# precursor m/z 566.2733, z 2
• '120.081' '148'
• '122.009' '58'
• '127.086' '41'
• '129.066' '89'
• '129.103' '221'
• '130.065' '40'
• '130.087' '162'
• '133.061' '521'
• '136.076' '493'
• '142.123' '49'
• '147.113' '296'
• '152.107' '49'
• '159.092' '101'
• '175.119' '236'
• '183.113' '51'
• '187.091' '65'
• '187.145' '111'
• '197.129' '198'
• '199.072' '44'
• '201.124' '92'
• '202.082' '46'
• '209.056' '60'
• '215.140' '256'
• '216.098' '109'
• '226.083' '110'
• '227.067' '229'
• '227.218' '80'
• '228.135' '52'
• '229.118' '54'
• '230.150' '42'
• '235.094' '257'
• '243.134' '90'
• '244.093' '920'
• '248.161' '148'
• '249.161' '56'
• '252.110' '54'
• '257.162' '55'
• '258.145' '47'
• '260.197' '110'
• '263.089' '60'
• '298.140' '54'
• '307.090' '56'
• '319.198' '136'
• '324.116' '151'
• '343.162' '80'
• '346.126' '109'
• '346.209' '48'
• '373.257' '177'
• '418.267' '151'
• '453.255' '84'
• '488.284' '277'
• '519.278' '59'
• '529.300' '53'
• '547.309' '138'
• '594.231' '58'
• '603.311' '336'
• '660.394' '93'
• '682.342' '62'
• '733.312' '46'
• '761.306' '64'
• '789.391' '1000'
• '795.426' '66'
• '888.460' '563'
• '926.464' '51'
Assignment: DQVWDDVVR
ID confidence: 0.90
Modified residues: none
Elemental formula: C49H74N14O17
Error: -3.2 ppm
Matched intensity: 43%
Cleavages seen: 6 of 8
From protein: U3 small nucleolar ribonucleoprotein protein MPP10 isoform X1 (mphosph10, A0AC58FXL5)
Position in protein: 450-458
Residues whose order the peaks leave open: D1-Q2
What each peak is: {"imm. W": 159.09, "y1+": 175.12, "a2+": 216.10, "b2-H2O+": 226.08, "b2-NH3+": 227.07, "internal QV": 228.14, "b2+": 244.09, "y2-NH3+": 257.16, "b3+": 343.16, "y3+": 373.26, "y4+": 488.28, "y5+": 603.31, "y6+": 789.39, "y7+": 888.46}

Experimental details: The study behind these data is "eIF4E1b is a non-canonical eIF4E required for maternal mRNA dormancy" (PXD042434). The sample under study is from Danio rerio. Protease for the digest: trypsin. MS2 fragmentation method: HCD.